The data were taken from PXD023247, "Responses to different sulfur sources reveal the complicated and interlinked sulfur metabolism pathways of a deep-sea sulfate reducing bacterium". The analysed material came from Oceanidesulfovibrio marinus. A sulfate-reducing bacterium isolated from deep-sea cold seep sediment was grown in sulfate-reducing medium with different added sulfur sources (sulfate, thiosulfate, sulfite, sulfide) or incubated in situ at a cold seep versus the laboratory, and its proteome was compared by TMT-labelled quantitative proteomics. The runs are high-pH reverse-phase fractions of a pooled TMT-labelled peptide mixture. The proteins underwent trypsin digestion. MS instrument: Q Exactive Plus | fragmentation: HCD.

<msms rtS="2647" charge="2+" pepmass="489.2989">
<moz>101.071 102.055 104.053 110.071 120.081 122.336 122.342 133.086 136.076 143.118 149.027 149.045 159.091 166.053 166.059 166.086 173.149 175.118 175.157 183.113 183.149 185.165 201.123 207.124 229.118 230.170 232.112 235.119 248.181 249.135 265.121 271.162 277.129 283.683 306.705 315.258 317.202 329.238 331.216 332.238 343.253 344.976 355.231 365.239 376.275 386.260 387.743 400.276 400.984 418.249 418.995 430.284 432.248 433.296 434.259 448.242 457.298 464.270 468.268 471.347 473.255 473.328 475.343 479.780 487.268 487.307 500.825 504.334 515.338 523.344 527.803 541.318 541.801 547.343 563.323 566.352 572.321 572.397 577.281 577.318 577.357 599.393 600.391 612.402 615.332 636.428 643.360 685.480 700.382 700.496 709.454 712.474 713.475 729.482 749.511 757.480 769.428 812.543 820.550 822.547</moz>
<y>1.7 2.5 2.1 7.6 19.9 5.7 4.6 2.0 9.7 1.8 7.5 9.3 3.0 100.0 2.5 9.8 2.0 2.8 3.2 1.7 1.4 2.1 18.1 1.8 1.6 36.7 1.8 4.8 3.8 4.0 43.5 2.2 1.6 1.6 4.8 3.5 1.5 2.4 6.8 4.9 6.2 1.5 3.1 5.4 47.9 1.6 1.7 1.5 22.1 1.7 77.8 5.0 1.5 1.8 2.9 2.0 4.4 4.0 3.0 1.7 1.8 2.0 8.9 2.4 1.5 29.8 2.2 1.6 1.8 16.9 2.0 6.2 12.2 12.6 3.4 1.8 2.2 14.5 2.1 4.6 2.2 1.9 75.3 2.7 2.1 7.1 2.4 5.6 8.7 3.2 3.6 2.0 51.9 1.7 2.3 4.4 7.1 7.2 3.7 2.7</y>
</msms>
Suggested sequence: (tmt)-TVGIIVM(ox), confident
Modified residues: a TMT 6/10/11-plex tag on the N-terminus and oxidation on M7 | Formula: C41[13C]4H81N8[15N]O12S | Theoretical neutral mass: 976.5830 Da | Precursor mass error: +0.3 ppm | Explained intensity: 46% | Backbone bonds with an ion: 6 of 6 | Protein: ATP synthase gamma chain (atpG, A0A6P1ZK43) | Taxon: Oceanidesulfovibrio marinus | Peptide ends: one end was not made by the enzyme | Stretches of unproven order: none
Marked peaks: 102.055 [y1-CH4SO], 104.053 [imm(M)], 166.053 [y1], 201.123 [y2-CH4SO], 230.170 [cleaved tag], 265.121 [y2], 331.216 [b1], 430.284 [b2], 457.298 [precursor-CH4SO++], 487.307 [b3], 572.397 [a4], 600.391 [b4], 685.480 [a5], 713.475 [b5], 812.543 [b6]